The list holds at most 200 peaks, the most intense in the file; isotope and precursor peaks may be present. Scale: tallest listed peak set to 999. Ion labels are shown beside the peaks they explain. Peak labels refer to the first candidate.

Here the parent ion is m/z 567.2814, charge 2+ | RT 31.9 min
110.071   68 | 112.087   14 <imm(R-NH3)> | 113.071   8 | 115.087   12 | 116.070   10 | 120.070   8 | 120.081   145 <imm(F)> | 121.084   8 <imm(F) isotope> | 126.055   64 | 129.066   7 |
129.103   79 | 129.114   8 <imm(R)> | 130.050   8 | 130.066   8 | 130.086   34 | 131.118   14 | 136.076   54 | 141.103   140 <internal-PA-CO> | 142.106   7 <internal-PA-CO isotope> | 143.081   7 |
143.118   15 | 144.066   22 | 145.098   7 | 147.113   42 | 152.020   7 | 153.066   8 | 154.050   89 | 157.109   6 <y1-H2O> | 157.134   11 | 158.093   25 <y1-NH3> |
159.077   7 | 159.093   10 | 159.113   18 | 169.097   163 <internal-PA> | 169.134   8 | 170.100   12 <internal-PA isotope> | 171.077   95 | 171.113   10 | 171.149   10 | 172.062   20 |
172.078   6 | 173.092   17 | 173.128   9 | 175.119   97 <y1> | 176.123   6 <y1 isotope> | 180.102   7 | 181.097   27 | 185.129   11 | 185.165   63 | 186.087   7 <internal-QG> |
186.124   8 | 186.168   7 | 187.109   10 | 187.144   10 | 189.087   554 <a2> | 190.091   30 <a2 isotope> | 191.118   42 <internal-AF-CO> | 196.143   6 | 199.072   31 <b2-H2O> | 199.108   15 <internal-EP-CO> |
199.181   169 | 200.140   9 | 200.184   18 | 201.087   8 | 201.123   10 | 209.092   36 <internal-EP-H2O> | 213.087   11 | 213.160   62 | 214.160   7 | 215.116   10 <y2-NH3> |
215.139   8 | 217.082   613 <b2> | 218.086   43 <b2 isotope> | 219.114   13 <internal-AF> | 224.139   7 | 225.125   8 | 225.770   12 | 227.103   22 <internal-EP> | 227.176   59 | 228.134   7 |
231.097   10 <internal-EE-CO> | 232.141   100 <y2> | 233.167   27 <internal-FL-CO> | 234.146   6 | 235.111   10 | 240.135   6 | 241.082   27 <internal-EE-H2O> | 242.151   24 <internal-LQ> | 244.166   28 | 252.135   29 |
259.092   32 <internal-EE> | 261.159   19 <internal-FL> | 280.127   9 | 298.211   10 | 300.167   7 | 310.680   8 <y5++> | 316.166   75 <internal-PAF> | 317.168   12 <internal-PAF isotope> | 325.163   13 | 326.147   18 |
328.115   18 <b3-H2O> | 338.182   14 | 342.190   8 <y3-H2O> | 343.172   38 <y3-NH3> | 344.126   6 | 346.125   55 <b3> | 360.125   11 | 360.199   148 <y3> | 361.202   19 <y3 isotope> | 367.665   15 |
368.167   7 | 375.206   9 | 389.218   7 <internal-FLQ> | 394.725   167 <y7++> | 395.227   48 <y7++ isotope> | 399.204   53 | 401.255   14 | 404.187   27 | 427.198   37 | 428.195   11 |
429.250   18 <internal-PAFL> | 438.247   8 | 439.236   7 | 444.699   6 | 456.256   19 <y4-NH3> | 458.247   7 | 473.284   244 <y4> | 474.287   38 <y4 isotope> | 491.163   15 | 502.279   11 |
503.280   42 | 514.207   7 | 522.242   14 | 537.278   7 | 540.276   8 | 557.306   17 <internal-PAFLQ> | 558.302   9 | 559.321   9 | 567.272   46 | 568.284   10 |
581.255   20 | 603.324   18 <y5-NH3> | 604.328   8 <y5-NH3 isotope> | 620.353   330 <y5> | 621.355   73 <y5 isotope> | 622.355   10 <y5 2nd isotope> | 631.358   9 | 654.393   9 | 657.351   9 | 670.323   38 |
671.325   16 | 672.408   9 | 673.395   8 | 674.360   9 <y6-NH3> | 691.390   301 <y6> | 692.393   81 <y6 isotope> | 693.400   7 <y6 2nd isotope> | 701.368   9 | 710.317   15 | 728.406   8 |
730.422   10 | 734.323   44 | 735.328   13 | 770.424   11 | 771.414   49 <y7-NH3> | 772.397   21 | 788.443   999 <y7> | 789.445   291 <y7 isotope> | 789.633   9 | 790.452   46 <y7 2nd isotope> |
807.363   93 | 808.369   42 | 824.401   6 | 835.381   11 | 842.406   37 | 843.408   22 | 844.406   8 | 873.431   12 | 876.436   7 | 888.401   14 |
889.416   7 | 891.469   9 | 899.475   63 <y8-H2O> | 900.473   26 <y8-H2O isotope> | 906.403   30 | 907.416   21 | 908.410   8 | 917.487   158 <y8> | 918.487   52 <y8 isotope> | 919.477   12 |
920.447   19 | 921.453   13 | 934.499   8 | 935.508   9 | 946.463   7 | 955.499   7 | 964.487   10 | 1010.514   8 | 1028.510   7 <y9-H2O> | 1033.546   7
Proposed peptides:
* SEEPAFLQGR - 0.99
Formula: C49H76N14O17; Calculated monoisotopic mass: 1132.5513 Da; Intensity explained: 69%; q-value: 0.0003; Stretches of unproven order: S1-E2

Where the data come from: The proteins were cleaved with trypsin. Fragmented using HCD.